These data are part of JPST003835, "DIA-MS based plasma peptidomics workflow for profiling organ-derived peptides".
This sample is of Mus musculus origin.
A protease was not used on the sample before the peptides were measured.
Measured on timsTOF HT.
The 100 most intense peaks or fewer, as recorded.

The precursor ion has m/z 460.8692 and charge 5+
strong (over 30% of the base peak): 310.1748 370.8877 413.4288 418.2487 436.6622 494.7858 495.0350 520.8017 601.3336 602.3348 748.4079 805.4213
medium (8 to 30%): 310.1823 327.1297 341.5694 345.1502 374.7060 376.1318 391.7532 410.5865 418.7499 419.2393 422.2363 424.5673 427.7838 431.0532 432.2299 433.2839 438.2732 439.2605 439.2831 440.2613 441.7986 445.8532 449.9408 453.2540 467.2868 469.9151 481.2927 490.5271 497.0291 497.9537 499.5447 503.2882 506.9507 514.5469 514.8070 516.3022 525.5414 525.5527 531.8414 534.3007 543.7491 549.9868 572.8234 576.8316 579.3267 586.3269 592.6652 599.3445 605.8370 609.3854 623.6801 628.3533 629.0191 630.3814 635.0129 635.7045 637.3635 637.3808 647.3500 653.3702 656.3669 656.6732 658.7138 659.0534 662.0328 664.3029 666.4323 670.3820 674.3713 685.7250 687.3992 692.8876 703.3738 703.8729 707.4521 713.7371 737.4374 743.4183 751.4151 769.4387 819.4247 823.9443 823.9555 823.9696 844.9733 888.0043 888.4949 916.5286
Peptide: NLVAQKKLGKKTGEGFYKYK
Reliability: almost certain, 99%
Mods: none | Molecular formula: C107H174N28O28 | Share of listed intensity explained: 24% | Stretches of unproven order: N1-V3, A4-Q5, G9-E14, Y19-K20
Fragment assignments: y2 (310.1748); y5 2+ (374.7060); b7 2+ (391.7532); y3 (438.2732); b8-H2O 2+ (439.2831); y13 3+ (506.9507); b10-H2O 2+ (531.8414); y4 (601.3336); y4 isotope (602.3348); b6-NH3 (637.3635); y17 3+ (658.7138); y17 3+ isotope (659.0534); y12 2+ (703.3738); y12 2+ isotope (703.8729); y5 (748.4079); y13-NH3 2+ (751.4151); y6 (805.4213); y14 2+ (823.9696); y15 2+ (888.0043)